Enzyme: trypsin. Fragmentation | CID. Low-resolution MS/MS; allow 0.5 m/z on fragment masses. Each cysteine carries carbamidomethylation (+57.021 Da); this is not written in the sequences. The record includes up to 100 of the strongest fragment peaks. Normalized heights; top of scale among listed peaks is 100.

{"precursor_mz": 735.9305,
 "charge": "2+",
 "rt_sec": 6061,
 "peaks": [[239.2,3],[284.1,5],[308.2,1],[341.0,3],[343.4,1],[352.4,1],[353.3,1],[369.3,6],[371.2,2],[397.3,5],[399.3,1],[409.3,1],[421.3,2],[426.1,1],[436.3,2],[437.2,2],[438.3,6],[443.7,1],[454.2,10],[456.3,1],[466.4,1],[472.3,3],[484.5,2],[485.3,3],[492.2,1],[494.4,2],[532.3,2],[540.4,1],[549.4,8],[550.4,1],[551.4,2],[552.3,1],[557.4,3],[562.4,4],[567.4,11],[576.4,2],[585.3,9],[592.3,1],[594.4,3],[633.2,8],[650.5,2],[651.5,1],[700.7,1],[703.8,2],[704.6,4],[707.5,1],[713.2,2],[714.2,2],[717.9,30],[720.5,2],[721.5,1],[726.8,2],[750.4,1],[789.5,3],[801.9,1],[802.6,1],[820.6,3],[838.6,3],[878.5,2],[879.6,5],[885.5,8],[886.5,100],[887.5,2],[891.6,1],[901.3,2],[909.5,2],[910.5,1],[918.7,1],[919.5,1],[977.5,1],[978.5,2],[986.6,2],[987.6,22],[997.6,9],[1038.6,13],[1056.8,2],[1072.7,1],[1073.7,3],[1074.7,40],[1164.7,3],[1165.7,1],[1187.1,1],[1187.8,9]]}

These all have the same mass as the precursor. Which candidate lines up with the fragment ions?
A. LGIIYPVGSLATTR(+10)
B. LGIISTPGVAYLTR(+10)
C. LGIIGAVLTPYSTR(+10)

Candidate B. Ion types: b and y; matched: 7 for A, 19 for B and 9 for C.

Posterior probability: 0.99
Peak labels:
* 284.1 = b3
* 369.3 = a4
* 397.3 = b4
* 484.5 = b5
* 557.4 = a6
* 562.4 = y4
* 567.4 = b6-H2O
* 585.3 = b6
* 594.4 = y11 2+
* 633.2 = y5
* 789.5 = y7
* 820.6 = b9-H2O
* 838.6 = b9
* 886.5 = y8
* 887.5 = y8 isotope
* 987.6 = y9
* 1074.7 = y10
* 1187.8 = y11